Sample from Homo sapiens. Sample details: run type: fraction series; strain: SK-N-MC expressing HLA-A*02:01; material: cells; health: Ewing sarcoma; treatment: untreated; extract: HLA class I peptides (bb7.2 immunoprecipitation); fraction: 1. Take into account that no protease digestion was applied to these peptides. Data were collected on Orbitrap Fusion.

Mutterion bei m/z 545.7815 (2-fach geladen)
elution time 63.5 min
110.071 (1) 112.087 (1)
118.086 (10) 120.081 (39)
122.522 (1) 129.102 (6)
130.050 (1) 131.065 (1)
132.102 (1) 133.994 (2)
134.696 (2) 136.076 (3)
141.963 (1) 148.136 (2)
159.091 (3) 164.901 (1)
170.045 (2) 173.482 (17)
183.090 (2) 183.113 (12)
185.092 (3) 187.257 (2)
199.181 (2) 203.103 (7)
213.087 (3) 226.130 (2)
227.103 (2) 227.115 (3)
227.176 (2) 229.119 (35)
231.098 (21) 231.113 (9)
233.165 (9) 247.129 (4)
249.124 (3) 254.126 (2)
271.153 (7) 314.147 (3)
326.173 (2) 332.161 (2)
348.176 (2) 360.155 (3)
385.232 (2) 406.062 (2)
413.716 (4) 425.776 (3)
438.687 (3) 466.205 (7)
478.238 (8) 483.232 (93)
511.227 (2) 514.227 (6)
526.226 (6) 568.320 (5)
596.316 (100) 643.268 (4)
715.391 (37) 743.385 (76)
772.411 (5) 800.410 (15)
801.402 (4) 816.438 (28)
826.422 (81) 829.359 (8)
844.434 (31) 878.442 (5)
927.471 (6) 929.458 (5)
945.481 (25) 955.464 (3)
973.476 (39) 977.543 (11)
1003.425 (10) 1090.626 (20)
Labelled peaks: 118.086 y1 +V | 247.129 y2 +E | 348.176 y3 +T | 271.153 b2 +RN | 483.232 b4 +PD | 596.316 b5 +I | 743.385 b6 +F | 844.434 b7 +T | 973.476 b8 +E | 229.119 y2-H2O | 254.126 b2-NH3 | 466.205 b4-NH3 | 826.422 b7-H2O | 413.716 b7-H2O++ | 955.464 b8-H2O | 478.238 b8-H2O++ | 568.320 a5 | 715.391 a6 | 816.438 a7 | 945.481 a8 | 185.092 internal-PD-CO | 203.103 internal-TE-CO | 213.087 internal-PD | 231.098 internal-TE | 231.113 internal-FT-H2O | 249.124 internal-FT | 326.173 internal-PDI | 112.087 imm. R-NH3 | 120.081 imm. F
Proposed peptides:
1. RNPDIFTEV (99%)
Elemental formula: C48H75N13O16
Error: +2.7 ppm
Explained intensity: 77%
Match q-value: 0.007
Protein: E3 ubiquitin-protein ligase HUWE1 (HUWE1, Q7Z6Z7)
Residues: 1880-1888
Organism: Homo sapiens
Residues the ladder does not order: R1-N2, P3-D4